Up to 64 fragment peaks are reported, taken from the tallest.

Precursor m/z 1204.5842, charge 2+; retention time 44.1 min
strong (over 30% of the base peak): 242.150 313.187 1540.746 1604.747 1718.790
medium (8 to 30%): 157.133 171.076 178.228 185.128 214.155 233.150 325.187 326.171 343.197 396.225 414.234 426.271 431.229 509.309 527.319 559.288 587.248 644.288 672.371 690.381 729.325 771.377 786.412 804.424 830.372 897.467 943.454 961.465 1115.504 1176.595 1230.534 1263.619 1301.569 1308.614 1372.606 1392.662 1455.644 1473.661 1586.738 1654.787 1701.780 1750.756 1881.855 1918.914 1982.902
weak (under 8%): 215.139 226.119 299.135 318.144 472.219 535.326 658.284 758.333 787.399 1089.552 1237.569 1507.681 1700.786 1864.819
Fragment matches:
mz,ion
233.15,y2 +TL
961.47,y9
1089.55,y10 +K
1176.60,y11 +S
1263.62,y12 +S
1392.66,y13 +E
1507.68,y14 +D
1604.75,y15 +P
1718.79,y16 +N
1881.86,y17 +Y
1982.90,y18 +T
185.13,b2 +AI
313.19,b3 +Q
426.27,b4 +L
527.32,b5 +T
690.38,b6 +Y
804.42,b7 +N
1918.91,b17
215.14,y2-H2O
897.47,y9-CH4SO
943.45,y9-H2O
1540.75,y15-CH4SO
1586.74,y15-H2O
1654.79,y16-CH4SO
1700.79,y16-H2O
1864.82,y17-NH3
509.31,b5-H2O
672.37,b6-H2O
786.41,b7-H2O
787.40,b7-NH3
157.13,a2
214.16,IQ-CO internal
242.15,IQ internal
325.19,QLT-H2O internal
343.20,QLT internal
472.22,PNM[Oxidation]I internal
587.25,PNM[Oxidation]ID internal
644.29,PDESSK internal
658.28,PNM[Oxidation]IDA internal
1701.78,y16-H2O M+1
Peptide call: AIQLTYNPDESSKPNM[Oxidation]IDAATL
Confidence: 0.65
Close rivals: AIQLTYNPDESSKP[Oxidation]NMIDAATL (confidence 0.35)
Source protein: Fibrinogen gamma chain (FGG, P02679)
Protein positions: 89-110

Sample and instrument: Taxon: Homo sapiens. The proteins were cleaved with trypsin. Instrument: Orbitrap Fusion Lumos; fragmentation: HCD.